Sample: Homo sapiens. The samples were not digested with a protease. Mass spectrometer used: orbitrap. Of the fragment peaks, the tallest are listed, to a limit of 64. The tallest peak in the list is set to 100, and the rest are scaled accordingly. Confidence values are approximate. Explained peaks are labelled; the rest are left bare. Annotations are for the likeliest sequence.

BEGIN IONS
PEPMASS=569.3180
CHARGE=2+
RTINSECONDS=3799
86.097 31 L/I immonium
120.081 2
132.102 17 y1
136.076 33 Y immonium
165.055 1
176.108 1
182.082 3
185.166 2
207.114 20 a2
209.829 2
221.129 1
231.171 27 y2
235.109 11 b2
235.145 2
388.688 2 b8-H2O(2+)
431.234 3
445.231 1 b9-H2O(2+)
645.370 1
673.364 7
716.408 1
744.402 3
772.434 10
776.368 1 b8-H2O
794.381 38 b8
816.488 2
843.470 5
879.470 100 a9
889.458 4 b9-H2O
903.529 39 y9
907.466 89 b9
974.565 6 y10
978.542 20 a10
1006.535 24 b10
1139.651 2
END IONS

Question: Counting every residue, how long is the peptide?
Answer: Number of residues: 11.

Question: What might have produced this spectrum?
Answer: YASGRTTGIVL [firm]